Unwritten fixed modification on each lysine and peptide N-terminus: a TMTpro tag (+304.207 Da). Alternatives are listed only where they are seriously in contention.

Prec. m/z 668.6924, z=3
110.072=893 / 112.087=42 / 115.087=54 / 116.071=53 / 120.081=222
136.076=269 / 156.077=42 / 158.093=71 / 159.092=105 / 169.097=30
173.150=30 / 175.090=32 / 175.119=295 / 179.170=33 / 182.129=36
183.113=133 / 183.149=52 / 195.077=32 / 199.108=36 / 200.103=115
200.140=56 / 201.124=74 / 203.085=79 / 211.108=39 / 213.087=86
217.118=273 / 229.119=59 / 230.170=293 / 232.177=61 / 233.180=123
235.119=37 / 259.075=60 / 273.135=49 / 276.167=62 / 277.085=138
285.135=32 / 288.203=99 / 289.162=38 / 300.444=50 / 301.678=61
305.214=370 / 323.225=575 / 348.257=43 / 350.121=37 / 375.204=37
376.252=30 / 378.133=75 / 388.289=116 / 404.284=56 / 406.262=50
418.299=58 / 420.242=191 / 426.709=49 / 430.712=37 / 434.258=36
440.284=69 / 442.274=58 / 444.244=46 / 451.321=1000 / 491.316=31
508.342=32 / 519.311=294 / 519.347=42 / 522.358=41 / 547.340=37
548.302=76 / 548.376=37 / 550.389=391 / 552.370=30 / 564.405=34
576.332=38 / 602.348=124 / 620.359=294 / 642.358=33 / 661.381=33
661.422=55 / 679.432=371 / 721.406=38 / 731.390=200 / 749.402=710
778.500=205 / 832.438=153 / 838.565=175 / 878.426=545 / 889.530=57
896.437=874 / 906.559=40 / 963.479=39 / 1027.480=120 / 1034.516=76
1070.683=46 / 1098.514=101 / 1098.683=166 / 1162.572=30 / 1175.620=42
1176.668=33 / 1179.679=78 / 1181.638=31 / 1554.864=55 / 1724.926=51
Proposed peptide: DVTEM(ox)MAQVEVK (99%)
Modifications: oxidation on M5; Chemical formula: C73[13C]14H148N16[15N]4O28S2; Matched intensity: 54%; From protein: Laminin subunit beta-1 (LAMB1, P07942); Position in protein: 1259-1270; Species: Homo sapiens; Observed mass: 2003.055 Da
Peak assignments:
internal MA-CO	175.090
internal VT-H2O	183.113
internal AQ	200.103
internal VT	201.124
internal MA	203.085
internal VE-H2O	211.108
internal VE	229.119
internal EM(ox)-H2O	259.075
internal EM(ox)	277.085
cleaved tag	305.214
internal M(ox)MA	350.121
internal TEM(ox)	378.133
b1	420.242
y1	451.321
a2	491.316
b2	519.311
y2	550.389
b3-H2O	602.348
b3	620.359
y3-H2O	661.422
y3	679.432
a4	721.406
b4-H2O	731.390
b4	749.402
y4	778.500
b5-CH4SO	832.438
b5-H2O	878.426
y5-NH3	889.530
b5	896.437
y5	906.559
b6-CH4SO	963.479
b6	1027.480
b7-CH4SO	1034.516
b7	1098.514
b8-CH4SO	1162.572

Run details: Organism(s): Homo sapiens. The digest was prepared with trypsin. MS used: Q Exactive HF-X. Processing: isotope clusters collapsed and converted to charge 1; other peaks left as measured.